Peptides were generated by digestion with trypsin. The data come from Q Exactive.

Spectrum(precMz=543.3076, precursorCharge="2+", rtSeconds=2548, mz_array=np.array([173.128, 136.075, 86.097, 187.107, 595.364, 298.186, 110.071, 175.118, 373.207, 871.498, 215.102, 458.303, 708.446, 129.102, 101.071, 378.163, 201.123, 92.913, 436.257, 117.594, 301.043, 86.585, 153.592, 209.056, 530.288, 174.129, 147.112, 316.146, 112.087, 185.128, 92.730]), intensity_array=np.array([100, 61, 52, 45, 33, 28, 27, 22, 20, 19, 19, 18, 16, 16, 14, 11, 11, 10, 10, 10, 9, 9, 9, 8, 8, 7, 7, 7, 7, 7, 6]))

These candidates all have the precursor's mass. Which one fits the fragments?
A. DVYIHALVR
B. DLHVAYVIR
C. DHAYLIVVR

Selected: A, DVYIHALVR.

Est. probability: 99%
Fragment ions: 136.075 -> immonium Y | 86.097 -> immonium L/I | 187.107 -> a2 | 595.364 -> y5 | 298.186 -> y5++ | 110.071 -> immonium H | 175.118 -> y1 | 871.498 -> y7 | 215.102 -> b2 | 458.303 -> y4 | 708.446 -> y6 | 378.163 -> b3 | 436.257 -> y7++ | 112.087 -> immonium R-NH3 | 185.128 -> internal-AL